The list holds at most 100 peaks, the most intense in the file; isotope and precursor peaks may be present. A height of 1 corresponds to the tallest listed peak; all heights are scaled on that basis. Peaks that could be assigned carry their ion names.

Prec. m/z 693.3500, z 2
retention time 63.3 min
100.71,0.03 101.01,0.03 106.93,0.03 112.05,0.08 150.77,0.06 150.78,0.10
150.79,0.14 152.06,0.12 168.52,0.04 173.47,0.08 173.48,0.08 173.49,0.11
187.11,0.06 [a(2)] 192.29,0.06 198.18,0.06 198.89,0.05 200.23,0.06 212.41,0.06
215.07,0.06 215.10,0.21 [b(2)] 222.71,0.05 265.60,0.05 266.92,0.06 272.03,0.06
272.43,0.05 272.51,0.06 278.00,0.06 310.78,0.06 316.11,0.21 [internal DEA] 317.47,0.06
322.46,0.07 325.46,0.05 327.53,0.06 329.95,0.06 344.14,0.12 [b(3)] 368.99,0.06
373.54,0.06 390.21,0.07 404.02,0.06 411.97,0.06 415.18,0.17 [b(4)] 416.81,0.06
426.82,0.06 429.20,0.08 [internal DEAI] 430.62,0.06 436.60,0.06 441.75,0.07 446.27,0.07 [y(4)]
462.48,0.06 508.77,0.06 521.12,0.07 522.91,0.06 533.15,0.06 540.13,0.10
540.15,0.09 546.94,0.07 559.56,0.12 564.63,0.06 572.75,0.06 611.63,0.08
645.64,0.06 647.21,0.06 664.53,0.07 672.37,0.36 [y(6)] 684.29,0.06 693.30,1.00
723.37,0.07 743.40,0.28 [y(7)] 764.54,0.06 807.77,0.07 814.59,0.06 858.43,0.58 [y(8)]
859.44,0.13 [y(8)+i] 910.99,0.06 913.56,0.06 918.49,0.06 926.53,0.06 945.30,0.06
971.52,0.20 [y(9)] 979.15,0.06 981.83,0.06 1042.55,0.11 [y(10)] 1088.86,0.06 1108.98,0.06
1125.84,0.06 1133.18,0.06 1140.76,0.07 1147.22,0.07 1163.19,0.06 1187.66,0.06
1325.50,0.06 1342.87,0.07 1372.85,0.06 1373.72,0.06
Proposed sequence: VDEAIDAPEGLTR
Confidence: 99%
Modifications: none | Theoretical neutral mass: 1384.6834 Da | Precursor error: +1.5 ppm | Matched intensity: 29% | Backbone bonds with an ion: 7 of 12 | Species: Chlamydomonas reinhardtii

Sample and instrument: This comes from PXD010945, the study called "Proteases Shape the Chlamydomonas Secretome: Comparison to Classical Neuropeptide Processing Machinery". The material is from Chlamydomonas reinhardtii. Soluble mating secretome separated by SDS-PAGE, gel slices in-gel digested with trypsin; nanoUPLC C18 reversed-phase, 3-35% acetonitrile gradient, Orbitrap Fusion DDA; Mascot search. Sample details: material: soluble secretome of mating gametes; extract: SDS-PAGE gel slice, tryptic digest. Digestion protease: trypsin. These spectra were measured on Orbitrap Fusion.